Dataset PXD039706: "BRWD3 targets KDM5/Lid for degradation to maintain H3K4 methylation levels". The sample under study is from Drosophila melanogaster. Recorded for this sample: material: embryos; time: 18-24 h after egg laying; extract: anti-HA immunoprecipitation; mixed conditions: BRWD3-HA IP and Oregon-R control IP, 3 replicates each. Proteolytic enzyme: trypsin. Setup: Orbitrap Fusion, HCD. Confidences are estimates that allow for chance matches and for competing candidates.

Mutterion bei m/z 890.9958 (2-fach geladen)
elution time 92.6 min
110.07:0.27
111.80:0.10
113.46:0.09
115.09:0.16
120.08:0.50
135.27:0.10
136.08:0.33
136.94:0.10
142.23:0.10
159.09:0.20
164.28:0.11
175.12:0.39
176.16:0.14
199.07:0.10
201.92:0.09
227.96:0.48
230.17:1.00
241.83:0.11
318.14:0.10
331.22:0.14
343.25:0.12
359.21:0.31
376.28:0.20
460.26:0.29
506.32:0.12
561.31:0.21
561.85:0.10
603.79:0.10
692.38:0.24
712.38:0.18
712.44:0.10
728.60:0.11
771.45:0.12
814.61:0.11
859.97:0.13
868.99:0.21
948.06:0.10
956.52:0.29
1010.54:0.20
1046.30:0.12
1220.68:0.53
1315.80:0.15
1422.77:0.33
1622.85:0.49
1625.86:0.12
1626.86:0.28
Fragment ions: 175.12 is y1 +R, 712.38 is y6, 1010.54 is y9 +GQI, 1220.68 is y11 +PL, 1422.77 is y13 +TT, 359.21 is b1 +(+229.16)-E, 460.26 is b2 +T, 561.31 is b3 +T, 771.45 is b5 +PL, 956.52 is b7 +GQ, 331.22 is a1, 120.08 is imm. F, 136.08 is imm. Y, 230.17 is intact tag
Best candidate: (+229.16)-ETTPLGQIFGGYLR (prob. 0.99)
PTMs: a TMT 6/10/11-plex tag on the N-terminus | Chemical formula: C79[13C]4H130N19[15N]O23 | Theoretical neutral mass: 1779.9722 Da | Share of listed intensity explained: 49% | Bonds covered: 7 of 13 | Source protein: Ubiquitin carboxyl-terminal hydrolase 36 (scny, Q9VRP5) | Position in protein: 293-306 | Protein's organism: Drosophila melanogaster | Observed mass: 1779.977 Da | Stretches of unproven order: P4-L5, G6-Q7, F9-L13